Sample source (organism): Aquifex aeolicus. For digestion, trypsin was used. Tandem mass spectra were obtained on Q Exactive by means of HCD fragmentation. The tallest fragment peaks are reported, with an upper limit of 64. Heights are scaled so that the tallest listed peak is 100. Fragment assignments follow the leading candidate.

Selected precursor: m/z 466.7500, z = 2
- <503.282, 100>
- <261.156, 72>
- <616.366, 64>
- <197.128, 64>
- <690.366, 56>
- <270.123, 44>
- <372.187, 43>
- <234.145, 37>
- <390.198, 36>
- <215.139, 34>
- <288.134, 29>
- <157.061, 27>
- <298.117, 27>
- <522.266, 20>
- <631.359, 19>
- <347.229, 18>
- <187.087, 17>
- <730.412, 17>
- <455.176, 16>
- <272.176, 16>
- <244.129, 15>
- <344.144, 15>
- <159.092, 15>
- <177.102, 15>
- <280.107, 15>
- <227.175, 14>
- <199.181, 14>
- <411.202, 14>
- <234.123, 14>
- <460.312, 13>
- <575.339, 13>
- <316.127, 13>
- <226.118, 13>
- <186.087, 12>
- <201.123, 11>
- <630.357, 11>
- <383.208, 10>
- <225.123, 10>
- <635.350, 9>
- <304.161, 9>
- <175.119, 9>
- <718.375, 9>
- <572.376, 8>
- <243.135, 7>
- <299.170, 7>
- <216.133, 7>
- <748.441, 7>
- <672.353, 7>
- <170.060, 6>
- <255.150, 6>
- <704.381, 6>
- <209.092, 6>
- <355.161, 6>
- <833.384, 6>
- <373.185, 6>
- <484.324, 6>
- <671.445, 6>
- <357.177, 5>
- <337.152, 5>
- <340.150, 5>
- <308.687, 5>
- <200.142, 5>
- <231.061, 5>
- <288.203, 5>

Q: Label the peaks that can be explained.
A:
234.145 y2
347.229 y3
460.312 y4
575.339 y5
690.366 y6
243.135 b2
216.133 y2-H2O
672.353 y6-H2O
225.123 b2-H2O
340.150 b3-H2O
455.176 b4-H2O
215.139 a2

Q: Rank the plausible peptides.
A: EIDDLLSK 99%

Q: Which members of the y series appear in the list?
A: y2, y3, y4, y5 and y6.

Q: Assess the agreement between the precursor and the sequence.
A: A theoretical m/z of 466.7504 puts the error at -0.8 ppm.

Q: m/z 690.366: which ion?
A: m/z: 690.366 | Ion: y6 | Description: the last 6 residues (DDLLSK), charge 1+